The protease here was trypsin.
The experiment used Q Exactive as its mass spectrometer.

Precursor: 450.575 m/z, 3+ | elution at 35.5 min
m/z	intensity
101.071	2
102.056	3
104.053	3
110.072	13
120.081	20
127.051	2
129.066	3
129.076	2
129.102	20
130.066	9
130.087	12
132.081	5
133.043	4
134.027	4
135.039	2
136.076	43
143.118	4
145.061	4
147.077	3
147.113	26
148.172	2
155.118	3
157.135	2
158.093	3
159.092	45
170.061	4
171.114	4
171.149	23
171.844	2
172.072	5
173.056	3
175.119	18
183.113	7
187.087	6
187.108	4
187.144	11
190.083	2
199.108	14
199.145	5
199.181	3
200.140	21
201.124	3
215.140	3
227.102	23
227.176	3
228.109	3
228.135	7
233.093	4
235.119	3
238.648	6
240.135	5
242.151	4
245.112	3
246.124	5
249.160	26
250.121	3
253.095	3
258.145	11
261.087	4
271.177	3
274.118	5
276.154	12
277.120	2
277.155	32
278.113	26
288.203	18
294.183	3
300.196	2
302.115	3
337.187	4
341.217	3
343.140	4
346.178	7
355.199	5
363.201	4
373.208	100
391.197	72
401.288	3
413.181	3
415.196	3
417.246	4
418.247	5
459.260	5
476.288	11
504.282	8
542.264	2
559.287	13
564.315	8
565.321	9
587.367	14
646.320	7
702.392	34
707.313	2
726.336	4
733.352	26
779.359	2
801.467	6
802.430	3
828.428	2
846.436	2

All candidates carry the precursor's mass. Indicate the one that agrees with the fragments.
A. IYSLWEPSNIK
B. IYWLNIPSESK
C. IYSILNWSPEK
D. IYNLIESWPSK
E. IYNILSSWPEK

E - IYNILSSWPEK.

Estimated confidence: almost certain, 99%
Assignments: 373.21: y3, 391.20: b3, 159.09: immonium W, 136.08: immonium Y, 277.16: b2, 278.11: internal-YN, 733.35: y6, 147.11: y1, 249.16: a2, 227.10: internal-PE, 200.14: internal-NI-CO, 129.10: y1-H2O, 199.11: internal-PE-CO, 559.29: y4, 130.09: y1-NH3, 276.15: y2, 476.29: a4, 258.15: y2-H2O, 504.28: b4, 646.32: y5, 183.11: internal-LS-H2O, 228.14: internal-NI, 274.12: internal-SW, 355.20: y3-H2O, 246.12: internal-SW-CO, 363.20: a3, 187.11: y3++, 199.18: internal-IL-CO, 227.18: internal-IL, 341.22: internal-NIL, 102.06: immonium E, 250.12: internal-YN-CO, 413.18: internal-WPE, 201.12: internal-LS, 542.26: y4-NH3, 846.44: y7, 828.43: y7-H2O